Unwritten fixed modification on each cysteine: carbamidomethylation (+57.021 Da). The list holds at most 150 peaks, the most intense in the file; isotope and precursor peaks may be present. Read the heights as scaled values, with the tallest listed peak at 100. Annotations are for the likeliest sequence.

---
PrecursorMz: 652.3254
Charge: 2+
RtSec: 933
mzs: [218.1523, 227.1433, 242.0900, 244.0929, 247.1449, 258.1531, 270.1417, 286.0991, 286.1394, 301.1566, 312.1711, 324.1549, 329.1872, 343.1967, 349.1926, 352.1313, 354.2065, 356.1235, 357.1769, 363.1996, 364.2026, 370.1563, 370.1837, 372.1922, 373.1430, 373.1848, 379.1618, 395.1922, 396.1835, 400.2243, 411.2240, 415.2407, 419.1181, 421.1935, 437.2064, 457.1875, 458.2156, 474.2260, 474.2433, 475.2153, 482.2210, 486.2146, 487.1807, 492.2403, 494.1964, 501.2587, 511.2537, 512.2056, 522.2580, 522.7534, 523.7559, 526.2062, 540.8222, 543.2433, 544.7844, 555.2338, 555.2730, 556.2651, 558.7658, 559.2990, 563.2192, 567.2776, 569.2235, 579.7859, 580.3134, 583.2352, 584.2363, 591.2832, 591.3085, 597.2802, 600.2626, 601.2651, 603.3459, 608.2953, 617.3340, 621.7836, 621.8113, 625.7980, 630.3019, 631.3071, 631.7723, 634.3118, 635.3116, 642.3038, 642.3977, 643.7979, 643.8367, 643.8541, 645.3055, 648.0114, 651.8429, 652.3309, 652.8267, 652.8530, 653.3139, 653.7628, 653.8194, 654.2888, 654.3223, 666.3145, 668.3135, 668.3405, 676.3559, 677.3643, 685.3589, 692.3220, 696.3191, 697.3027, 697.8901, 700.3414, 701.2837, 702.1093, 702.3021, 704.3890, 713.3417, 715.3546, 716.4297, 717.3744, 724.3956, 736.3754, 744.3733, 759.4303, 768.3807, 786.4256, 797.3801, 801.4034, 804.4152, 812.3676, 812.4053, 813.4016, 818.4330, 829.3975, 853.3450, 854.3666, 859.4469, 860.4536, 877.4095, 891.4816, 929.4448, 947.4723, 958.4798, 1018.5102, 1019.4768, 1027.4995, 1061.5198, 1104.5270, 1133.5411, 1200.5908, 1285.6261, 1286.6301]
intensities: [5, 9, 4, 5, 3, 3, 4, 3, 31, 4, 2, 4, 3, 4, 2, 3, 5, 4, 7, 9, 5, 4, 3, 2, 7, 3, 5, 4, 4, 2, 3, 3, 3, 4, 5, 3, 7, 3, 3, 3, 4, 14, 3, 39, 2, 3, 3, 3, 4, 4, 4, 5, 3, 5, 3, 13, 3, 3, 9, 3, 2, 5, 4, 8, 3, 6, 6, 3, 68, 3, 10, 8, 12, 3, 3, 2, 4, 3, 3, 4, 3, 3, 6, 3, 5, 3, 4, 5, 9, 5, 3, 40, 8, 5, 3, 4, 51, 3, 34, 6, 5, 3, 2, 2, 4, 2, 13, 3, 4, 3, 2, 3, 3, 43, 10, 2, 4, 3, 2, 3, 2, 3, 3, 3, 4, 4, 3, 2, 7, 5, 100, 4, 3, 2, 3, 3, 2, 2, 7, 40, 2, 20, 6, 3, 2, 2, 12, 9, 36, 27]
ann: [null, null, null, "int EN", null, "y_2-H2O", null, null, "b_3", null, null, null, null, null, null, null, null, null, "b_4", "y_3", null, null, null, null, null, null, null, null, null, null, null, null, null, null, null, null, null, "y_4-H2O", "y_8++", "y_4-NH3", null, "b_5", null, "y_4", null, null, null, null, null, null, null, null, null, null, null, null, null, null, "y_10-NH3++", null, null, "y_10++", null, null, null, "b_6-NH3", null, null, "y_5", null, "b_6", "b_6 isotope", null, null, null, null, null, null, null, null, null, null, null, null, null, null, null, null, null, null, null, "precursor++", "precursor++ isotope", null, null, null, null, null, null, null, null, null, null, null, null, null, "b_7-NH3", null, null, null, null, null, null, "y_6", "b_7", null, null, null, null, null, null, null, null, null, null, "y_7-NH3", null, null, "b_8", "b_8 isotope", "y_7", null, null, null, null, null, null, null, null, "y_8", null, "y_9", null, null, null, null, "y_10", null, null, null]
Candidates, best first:
- GLDAENLVESTR - 0.99
Elemental formula: C53H90N16O22
Error: -4.1 ppm
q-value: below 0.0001
From protein: Signal recognition particle-docking protein FtsY (Amuc_0425, B2UNF1)
Location: 49-60
Organism: Akkermansia muciniphila
Order not shown by the fragments: G1-L2, S10-R12

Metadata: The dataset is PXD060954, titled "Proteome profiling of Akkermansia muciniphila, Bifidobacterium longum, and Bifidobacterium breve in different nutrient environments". Sample species: Akkermansia muciniphila ATCC BAA-835. Sample conditions: strain: ATCC BAA-835; treatment: monoculture; medium: BHI base medium; material: cell pellet; time: 24 h. enzyme=trypsin. Spectra from timsTOF Pro.